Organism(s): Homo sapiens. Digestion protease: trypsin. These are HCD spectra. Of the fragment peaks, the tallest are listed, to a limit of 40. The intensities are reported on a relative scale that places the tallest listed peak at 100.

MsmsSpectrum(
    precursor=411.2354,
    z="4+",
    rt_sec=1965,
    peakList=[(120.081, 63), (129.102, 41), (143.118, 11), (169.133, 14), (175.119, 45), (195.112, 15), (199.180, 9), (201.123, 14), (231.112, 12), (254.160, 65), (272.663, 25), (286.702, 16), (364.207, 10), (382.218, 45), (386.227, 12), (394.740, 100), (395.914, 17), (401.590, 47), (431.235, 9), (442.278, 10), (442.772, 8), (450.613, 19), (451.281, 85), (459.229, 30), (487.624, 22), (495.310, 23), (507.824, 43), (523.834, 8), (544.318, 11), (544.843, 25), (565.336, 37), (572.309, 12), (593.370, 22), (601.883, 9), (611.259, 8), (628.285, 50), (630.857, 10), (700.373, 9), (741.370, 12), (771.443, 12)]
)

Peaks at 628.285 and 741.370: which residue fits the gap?
Peak-to-peak difference 113.085; matches leucine or isoleucine (L/I), residue mass 113.084.

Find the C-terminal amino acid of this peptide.
Arginine, symbol R.

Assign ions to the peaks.
y1 (175.119), internal IS (201.123), b2 (254.160), y4^2 (286.702), b3-18 (364.207), b3 (382.218), y6-17^2 (386.227), y6^2 (394.740), y7-18^2 (442.278), y7-17^2 (442.772), y7^2 (451.281), y8^2 (507.824), y9^2 (565.336), b5-17 (611.259), b5 (628.285), y10^2 (630.857), b6 (741.370), y6-17 (771.443)

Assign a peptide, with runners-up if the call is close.
RPQMDLISELKRR, near certain